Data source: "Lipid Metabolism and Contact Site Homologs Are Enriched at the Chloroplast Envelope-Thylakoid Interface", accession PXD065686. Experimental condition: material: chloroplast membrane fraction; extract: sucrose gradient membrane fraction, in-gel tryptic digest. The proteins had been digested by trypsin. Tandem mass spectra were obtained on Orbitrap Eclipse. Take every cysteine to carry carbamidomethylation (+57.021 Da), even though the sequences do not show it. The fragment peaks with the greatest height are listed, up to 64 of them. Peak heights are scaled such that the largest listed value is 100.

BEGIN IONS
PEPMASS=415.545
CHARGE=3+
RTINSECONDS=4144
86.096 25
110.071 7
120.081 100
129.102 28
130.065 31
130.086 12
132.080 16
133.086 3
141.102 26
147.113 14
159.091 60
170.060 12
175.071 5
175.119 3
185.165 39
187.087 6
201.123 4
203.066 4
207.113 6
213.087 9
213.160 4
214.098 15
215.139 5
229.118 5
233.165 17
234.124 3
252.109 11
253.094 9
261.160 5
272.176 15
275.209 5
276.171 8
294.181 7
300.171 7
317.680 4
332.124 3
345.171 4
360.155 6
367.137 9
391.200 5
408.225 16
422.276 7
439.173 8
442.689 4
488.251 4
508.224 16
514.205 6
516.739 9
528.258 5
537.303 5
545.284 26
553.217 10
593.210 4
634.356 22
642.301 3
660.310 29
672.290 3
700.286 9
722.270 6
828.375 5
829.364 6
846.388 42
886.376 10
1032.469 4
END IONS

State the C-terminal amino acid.
Lysine (K).

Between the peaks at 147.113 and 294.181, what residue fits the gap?
Measured gap 147.068 versus residue mass 147.068: a match to phenylalanine (F).

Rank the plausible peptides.
#1 VLWWDHNFK	99%

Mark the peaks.
147.113 = y1 | 294.181 = y2 | 408.225 = y3 | 545.284 = y4 | 660.310 = y5 | 846.388 = y6 | 1032.469 = y7 | 516.739 = y7++ | 213.160 = b2 | 129.102 = y1-H2O | 130.086 = y1-NH3 | 276.171 = y2-H2O | 391.200 = y3-NH3 | 528.258 = y4-NH3 | 642.301 = y5-H2O | 828.375 = y6-H2O | 829.364 = y6-NH3 | 508.224 = y7-NH3++ | 185.165 = a2 | 252.109 = internal-HN | 253.094 = internal-DH | 272.176 = internal-LW-CO | 300.171 = internal-LW | 367.137 = internal-DHN | 439.173 = internal-WDH | 514.205 = internal-DHNF | 553.217 = internal-WDHN | 86.096 = immonium L/I | 110.071 = immonium H | 120.081 = immonium F | 159.091 = immonium W